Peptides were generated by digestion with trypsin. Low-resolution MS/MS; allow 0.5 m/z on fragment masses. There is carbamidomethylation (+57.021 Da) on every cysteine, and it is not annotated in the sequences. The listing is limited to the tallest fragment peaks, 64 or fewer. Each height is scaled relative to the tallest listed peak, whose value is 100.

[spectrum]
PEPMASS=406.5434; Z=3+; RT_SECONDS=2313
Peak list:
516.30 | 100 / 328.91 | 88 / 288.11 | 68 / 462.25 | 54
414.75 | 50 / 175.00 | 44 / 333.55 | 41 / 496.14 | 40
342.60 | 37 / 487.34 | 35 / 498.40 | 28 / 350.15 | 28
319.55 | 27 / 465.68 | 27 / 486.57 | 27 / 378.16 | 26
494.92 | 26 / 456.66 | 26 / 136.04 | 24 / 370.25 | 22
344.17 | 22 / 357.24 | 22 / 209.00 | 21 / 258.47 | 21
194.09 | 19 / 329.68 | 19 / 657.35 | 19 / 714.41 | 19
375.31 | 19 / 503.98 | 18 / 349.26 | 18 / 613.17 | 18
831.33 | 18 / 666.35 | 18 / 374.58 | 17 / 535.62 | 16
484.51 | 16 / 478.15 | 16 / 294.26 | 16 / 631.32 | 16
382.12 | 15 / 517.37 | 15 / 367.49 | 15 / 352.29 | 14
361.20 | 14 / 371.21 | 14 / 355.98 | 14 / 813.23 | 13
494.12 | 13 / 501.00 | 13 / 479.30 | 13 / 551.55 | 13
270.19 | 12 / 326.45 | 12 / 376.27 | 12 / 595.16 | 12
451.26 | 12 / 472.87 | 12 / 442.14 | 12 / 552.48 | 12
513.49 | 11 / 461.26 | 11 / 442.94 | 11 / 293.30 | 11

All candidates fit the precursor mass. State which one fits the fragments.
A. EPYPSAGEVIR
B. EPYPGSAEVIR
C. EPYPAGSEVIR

Answer: B (EPYPGSAEVIR). Matches (b and y ions) = 9 for A, 11 for B and 9 for C.

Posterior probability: 99%
Marked peaks:
175.00: y1
288.11: y2
516.30: y4
294.26: y5^2
414.75: y8^2
496.14: y9^2
631.32: b6
831.33: b8
465.68: b9^2
270.19: y2-H2O
342.60: b7-H2O^2
487.34: b4 or y9-H2O^2
136.04: imm(Y)
517.37: y4+i